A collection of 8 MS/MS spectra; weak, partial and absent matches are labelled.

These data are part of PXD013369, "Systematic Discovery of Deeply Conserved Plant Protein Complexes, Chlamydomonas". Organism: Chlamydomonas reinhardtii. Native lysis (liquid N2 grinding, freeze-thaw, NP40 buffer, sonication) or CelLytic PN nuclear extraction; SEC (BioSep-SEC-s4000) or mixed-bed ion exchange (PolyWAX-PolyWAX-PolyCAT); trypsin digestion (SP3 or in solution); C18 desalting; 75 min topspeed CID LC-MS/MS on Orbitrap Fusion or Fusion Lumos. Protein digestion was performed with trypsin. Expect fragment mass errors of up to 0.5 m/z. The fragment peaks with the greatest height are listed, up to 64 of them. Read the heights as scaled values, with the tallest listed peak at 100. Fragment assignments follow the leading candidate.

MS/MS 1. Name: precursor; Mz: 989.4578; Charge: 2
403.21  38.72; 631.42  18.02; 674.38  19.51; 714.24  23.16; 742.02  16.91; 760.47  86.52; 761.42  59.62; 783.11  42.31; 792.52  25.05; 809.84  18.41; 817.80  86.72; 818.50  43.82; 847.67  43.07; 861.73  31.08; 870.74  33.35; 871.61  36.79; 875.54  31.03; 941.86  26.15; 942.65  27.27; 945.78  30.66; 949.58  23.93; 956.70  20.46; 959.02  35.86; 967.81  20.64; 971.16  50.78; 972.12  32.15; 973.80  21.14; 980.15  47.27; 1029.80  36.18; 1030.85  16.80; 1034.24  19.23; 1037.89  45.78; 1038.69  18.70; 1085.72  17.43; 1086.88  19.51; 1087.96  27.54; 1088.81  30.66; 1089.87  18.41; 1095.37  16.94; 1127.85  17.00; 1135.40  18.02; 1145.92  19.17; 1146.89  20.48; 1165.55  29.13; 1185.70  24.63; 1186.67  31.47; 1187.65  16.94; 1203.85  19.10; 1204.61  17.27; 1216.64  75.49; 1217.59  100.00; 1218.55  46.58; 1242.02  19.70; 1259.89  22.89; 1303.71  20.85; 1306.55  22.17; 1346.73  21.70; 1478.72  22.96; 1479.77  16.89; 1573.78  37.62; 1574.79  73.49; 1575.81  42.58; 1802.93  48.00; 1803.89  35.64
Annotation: 403.21 is y3+ +LDR; 631.42 is y5+ +LD; 760.47 is y6+ +E; 875.54 is y7+ +D; 1185.70 is y9+ +FY; 817.80 is y12++ +RYE; 792.52 is b6+; 1217.59 is b9+ +FYD; 1346.73 is b10+ +E; 1574.79 is b12+ +LD; 1802.93 is b14+ +LD; 980.15 is precursor-H2O++; 1218.55 is b9+ 13C; 1575.81 is b12+ 13C; 1803.89 is b14+ 13C
Possible sequences: {"IN[+0.9840]DRYEFYDELDLDR at M+1": "45%", "INDRYEFYDELDLDR at M+2": "45%"}
The 1 Da shift has two readings: isotope or deamidation.

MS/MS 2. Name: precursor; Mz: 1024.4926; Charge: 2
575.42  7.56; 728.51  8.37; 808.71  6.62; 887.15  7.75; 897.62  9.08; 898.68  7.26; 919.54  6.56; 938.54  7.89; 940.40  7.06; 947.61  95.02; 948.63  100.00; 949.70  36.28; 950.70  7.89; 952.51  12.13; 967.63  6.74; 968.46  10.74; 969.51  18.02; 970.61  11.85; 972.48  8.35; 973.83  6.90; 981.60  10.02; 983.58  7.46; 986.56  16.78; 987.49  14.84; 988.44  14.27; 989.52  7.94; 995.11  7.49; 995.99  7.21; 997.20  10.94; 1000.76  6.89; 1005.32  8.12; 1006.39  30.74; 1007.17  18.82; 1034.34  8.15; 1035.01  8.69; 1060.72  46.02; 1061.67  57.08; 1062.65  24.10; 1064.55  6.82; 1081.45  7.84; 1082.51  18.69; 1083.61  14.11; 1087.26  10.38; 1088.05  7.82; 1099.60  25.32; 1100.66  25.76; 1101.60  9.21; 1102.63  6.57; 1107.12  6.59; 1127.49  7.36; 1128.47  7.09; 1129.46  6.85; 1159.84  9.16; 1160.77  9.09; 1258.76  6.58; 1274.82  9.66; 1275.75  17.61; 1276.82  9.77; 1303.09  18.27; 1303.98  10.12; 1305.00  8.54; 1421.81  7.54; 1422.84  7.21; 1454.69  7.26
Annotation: 575.42 is y4+; 947.61 is y7+ +PFQ; 1060.72 is y8+ +L; 1159.84 is y9+ +V; 1274.82 is y10+ +D; 1421.81 is y11+ +F; 986.56 is b8+; 1099.60 is b9+ +L; 968.46 is b8-H2O+; 969.51 is b8-NH3+; 1081.45 is b9-H2O+; 1082.51 is b9-NH3+; 1454.69 is b12-NH3+; 970.61 is b8-NH3+ 13C; 1083.61 is b9-NH3+ 13C; 1422.84 is y11+ 13C
Possible sequences: {"YSMENFDVLPFQTWLR at M+2": "65%", "YSMENFDVLPFQ[+0.9840]TWLR at M+1": "20%"}
The 1 Da shift has two readings: isotope or deamidation.

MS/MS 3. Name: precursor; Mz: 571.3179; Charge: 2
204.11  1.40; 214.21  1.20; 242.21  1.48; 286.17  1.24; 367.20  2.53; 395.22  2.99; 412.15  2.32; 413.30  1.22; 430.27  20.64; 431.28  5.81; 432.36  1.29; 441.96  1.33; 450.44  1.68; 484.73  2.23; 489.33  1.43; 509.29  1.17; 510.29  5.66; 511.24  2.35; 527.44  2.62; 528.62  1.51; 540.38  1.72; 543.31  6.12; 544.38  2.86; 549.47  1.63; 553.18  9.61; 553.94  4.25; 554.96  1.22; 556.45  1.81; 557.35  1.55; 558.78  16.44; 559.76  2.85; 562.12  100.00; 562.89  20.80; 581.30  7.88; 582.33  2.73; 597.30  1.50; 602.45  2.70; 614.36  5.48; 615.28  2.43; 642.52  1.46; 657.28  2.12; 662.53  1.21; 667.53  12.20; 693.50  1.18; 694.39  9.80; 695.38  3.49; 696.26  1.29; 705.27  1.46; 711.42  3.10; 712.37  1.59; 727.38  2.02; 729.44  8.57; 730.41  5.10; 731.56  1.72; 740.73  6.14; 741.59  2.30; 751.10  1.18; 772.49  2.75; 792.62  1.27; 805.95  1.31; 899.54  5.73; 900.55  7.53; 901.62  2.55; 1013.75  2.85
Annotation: 430.27 is y4+; 543.31 is y5+ +L; 614.36 is y6+ +A; 729.44 is y7+ +D; 899.54 is y9+ +GL; 527.44 is b5+; 395.22 is b4-NH3+; 510.29 is b5-NH3+; 581.30 is b6-NH3+; 694.39 is b7-NH3+; 562.12 is precursor-H2O++; 431.28 is y4+ 13C; 511.24 is b5-NH3+ 13C; 544.38 is y5+ 13C; 582.33 is b6-NH3+ 13C; 615.28 is y6+ 13C; 695.38 is b7-NH3+ 13C; 730.41 is y7+ 13C
Possible sequences: {"QLGLDALPEGK at M+1": "99%"}
Chemical formula: C50H85N13O17; Monoisotopic mass: 1139.6186 Da

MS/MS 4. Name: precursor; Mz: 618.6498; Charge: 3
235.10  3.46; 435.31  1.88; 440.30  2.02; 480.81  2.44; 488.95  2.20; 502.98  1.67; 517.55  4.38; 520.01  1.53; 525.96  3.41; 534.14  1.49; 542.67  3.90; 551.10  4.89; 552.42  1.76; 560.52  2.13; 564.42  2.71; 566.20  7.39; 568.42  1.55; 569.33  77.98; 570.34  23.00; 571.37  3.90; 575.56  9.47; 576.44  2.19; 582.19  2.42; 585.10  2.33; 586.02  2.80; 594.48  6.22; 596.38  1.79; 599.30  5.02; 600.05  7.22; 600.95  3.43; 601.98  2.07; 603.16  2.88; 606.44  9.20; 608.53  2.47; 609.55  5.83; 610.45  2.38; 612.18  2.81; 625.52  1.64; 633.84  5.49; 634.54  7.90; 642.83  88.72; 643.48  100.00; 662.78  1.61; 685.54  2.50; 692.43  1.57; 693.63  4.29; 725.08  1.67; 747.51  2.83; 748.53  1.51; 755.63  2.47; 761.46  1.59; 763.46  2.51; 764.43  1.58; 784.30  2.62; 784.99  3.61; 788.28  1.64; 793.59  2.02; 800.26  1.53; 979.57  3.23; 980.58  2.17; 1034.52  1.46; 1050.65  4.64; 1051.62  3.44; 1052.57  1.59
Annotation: 564.42 is y4+; 763.46 is y6+ +AK; 979.57 is y8+ +SE; 1050.65 is y9+ +A; 525.96 is y9++; 594.48 is y10++ +H; 642.83 is y11++ +P; 575.56 is y15+++; 569.33 is b5+; 570.34 is b5+ 13C; 764.43 is y6+ 13C; 980.58 is y8+ 13C; 1051.62 is y9+ 13C
Possible sequences: {"ERPADPHASEAKEFLR at M+1": "99%"}
Chemical formula: C80H125N25O26; Monoisotopic mass: 1851.9228 Da

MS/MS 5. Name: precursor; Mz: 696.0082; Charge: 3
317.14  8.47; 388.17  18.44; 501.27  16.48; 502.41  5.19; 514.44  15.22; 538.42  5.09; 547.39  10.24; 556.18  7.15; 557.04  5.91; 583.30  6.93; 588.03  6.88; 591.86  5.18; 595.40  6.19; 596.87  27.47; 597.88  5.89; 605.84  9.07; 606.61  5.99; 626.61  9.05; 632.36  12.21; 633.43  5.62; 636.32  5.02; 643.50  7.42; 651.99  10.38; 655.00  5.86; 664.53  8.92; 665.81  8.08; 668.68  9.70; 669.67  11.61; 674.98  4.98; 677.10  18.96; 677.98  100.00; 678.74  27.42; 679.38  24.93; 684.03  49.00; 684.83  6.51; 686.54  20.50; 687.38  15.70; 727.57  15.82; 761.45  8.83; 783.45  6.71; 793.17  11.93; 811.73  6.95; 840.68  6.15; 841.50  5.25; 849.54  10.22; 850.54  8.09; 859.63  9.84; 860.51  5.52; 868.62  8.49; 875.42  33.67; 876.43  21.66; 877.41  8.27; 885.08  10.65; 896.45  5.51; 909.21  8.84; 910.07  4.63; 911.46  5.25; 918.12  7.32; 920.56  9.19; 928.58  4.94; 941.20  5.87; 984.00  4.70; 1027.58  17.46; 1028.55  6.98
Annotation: 317.14 is y3+ +AAR; 388.17 is y4+ +A; 501.27 is y5+ +L; 632.36 is y6+ +M; 761.45 is y7+ +E; 875.42 is y8+ +N; 538.42 is y10++ +TV; 595.40 is y11++ +N; 651.99 is y12++ +I; 868.62 is y16++; 918.12 is y17++ +V; 636.32 is b6+; 783.45 is b7+ +M[+15.9949]; 896.45 is b8+ +I; 605.84 is b11++ +NTV; 727.57 is b13++ +NE; 793.17 is b14++ +M; 849.54 is b15++ +L; 885.08 is b16++ +A; 920.56 is b17++ +A; 596.87 is b11-H2O++; 547.39 is b10-H2O++ or b5-H2O+; 502.41 is y5+ 13C; 633.43 is y6+ 13C; 876.43 is y8+ 13C
Possible sequences: {"SYVNTAM[+15.9949]INTVNEMLAAAR at M+1": "99%"}
Chemical formula: C87H145N25O30S2; Monoisotopic mass: 2084.0031 Da

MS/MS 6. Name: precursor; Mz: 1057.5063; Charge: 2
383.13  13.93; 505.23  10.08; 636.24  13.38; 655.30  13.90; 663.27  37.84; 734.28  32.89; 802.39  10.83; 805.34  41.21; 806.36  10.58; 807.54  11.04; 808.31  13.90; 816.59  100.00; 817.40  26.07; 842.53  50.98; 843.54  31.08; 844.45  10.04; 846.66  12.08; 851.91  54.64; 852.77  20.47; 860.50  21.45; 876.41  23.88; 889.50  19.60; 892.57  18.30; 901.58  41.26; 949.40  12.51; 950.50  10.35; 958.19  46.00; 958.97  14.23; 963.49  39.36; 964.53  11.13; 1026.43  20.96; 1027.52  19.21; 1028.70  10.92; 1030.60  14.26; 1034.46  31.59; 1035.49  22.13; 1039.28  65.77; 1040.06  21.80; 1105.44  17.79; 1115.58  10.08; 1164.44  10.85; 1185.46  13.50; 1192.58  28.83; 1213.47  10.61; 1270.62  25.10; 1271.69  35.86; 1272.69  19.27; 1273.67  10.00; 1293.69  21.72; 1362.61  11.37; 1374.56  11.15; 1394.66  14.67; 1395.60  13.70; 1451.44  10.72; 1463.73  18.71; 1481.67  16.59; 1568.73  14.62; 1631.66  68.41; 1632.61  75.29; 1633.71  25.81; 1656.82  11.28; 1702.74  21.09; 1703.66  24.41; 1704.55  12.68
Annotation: 655.30 is y5+; 802.39 is y6+ +F; 889.50 is y7+ +S; 1026.43 is y8+ +H; 1374.56 is y11+ +SC[+57.0215]T; 1631.66 is y13+ +PC[+57.0215]; 816.59 is y13++; 1702.74 is y14+ +A; 851.91 is y14++; 901.58 is y15++ +V; 958.19 is y16++ +L; 1270.62 is y10-NH3+; 808.31 is b8-H2O+; 1293.69 is b12-H2O+; 1656.82 is b15-NH3+; 1632.61 is y13+ 13C; 1703.66 is y14+ 13C
Possible sequences: {"VVLVAPC[+57.0215]SC[+57.0215]THSFNTHQR at M+1": "99%"}
Chemical formula: C89H141N29O27S2; Monoisotopic mass: 2111.9993 Da

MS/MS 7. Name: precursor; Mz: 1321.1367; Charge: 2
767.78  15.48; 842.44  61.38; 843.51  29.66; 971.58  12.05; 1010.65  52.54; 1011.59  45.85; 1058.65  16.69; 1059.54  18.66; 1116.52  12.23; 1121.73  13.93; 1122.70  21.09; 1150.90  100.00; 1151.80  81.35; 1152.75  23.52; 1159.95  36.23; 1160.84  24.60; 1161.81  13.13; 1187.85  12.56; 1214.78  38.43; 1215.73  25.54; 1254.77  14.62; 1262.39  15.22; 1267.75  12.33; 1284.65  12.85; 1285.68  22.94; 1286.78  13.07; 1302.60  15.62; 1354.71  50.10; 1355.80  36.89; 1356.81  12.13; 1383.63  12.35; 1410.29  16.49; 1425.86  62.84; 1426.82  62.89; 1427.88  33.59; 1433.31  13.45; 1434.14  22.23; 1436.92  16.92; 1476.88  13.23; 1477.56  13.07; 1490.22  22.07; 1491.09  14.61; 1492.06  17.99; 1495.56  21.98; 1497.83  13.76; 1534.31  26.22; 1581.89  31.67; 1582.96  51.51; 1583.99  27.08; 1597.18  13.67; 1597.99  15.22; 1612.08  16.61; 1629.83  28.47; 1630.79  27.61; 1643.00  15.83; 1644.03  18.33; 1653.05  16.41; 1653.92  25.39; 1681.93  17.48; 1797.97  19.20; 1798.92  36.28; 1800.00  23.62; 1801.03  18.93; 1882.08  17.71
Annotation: 842.44 is y9+; 1010.65 is y11+ +PA; 1354.71 is y14+ +TDQ; 1425.86 is y15+ +A; 1581.89 is y17+ +GV; 1653.05 is y18+ +A; 1058.65 is b11+; 1214.78 is b13+ +GV; 1285.68 is b14+ +A; 1629.83 is b17+ +TDQ; 1797.97 is b19+ +PA; 1267.75 is b14-H2O+; 843.51 is y9+ 13C; 1215.73 is b13+ 13C; 1286.78 is b14+ 13C; 1355.80 is y14+ 13C; 1426.82 is y15+ 13C; 1630.79 is b17+ 13C
Possible sequences: {"DAMAEAGIDLAGVATDQPAPGAAAAEQK at M+2": "85%", "anything else": "15%"}
Chemical formula: C110H179N31O42S; Monoisotopic mass: 2638.2545 Da

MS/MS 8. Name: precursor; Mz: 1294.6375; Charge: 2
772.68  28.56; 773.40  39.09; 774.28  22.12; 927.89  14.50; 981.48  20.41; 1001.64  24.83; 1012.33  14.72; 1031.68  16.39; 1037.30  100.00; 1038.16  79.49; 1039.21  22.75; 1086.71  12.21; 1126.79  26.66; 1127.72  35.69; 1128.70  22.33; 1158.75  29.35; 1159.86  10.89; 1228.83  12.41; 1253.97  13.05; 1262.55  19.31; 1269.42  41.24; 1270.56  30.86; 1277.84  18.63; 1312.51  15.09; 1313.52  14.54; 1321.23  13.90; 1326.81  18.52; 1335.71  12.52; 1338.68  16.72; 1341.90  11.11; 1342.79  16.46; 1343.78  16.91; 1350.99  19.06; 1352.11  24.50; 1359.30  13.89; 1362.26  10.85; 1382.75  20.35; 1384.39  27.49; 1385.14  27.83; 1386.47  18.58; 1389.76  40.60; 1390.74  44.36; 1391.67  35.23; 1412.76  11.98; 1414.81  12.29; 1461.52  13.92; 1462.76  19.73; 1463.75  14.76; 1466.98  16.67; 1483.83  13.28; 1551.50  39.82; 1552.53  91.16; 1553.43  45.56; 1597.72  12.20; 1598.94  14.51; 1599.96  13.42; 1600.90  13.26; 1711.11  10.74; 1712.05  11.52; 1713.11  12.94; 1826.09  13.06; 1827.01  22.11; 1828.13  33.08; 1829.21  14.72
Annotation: 1126.79 is y12+; 1341.90 is y14+ +NT; 1412.76 is y15+ +A; 1483.83 is y16+ +A; 1597.72 is y17+ +N; 1711.11 is y18+ +I; 1826.09 is y19+ +D; 1461.52 is b14+; 1712.05 is y18+ 13C
Possible sequences: {"C[+57.0215]STVTNVDINAANTPASAGPLGLESK at M+1": "90%"}
Chemical formula: C107H179N31O41S; Monoisotopic mass: 2586.2595 Da